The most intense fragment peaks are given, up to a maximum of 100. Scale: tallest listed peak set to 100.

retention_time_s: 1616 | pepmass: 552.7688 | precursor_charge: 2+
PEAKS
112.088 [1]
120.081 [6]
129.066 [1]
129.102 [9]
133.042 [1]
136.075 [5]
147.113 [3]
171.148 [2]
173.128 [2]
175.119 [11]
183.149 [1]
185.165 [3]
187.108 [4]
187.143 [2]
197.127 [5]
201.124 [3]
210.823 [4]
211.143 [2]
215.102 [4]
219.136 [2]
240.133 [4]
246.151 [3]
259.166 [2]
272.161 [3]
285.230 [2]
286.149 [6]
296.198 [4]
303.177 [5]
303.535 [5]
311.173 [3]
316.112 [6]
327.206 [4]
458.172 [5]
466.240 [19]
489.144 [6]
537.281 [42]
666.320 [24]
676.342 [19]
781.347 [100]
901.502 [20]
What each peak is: 175.119: y1; 303.177: y2; 466.240: y3; 537.281: y4; 666.320: y5; 781.347: y6; 286.149: y2-NH3; 197.127: a2; 296.198: a3; 187.108: internal-VD-CO; 215.102: internal-VD; 316.112: internal-DEA; 112.088: imm R-NH3; 136.075: imm Y
Leading candidate: [Gln->pyro-Glu]-QLVDEAYQR, near certain, 99%
Modifications: cyclisation to pyroglutamate on the N-terminus
Calculated monoisotopic mass: 1103.5247 Da
Matched intensity: 67%
Cleavages seen: 6 of 8
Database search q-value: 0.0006
Source protein: PPM-type phosphatase domain-containing protein (CHLRE_01g030200v5, A8HQG8)
Position in protein: 394-402
Precursor neutral mass: 1103.523 Da
Residues whose order the peaks leave open: Q1-V3

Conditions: Biological source: Chlamydomonas reinhardtii. Recorded for this sample: material: cells, membrane-enriched pellet; treatment: control (UV-B blocked); time: 16 h; medium: High Salt Medium. The digesting enzyme was trypsin. Tandem mass spectra were obtained on Q Exactive HF.